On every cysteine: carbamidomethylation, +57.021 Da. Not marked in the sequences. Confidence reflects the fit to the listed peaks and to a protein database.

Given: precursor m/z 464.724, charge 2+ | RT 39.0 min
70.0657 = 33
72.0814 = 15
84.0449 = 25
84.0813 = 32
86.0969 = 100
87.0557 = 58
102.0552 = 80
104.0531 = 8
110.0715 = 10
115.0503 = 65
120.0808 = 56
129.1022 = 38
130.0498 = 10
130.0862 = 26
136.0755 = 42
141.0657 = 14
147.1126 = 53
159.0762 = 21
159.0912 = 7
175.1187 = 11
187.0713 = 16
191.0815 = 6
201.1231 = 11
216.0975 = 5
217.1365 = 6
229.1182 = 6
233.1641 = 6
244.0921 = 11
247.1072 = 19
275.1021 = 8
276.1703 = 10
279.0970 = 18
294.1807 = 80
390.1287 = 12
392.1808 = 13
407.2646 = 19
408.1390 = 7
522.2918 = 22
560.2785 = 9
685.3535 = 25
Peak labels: 147.11 -> y1 | 294.18 -> y2 | 407.26 -> y3 | 522.29 -> y4 | 685.35 -> y5 | 115.05 -> b2 | 244.09 -> b3 | 129.10 -> y1-H2O | 130.09 -> y1-NH3 | 276.17 -> y2-H2O | 87.06 -> a2 | 216.10 -> a3 | 159.08 -> int GE-CO | 187.07 -> int GE | 201.12 -> int DI-CO | 229.12 -> int DI | 279.10 -> int YD | 390.13 -> int EYD-H2O | 392.18 -> int YDI | 408.14 -> int EYD | 84.04 -> immonium E-H2O | 84.08 -> immonium K-NH3 | 86.10 -> immonium L/I | 102.06 -> immonium E | 120.08 -> immonium F | 136.08 -> immonium Y
Best candidate: GGEYDIFK 99%
Elemental formula: C43H61N9O14
Protein match: Golgi associated RAB2 interactor family member 3 (GARIN3, A0AC11CAZ1)
Residues: 35-42

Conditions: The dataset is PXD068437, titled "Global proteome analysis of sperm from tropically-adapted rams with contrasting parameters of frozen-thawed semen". The sample analysed here came from Ovis aries. Label-free shotgun proteomics of sperm from tropically adapted hair rams classified as high or low semen freezability based on the loss of post-thaw motility. Each ram contributed two pooled sperm samples, from odd- and even-numbered collection days, each run in technical duplicate. The aim was to find proteins linked to sperm cryotolerance. Experimental condition: strain: hair sheep. The sample was digested using trypsin. The measurements were made on Q Exactive Plus.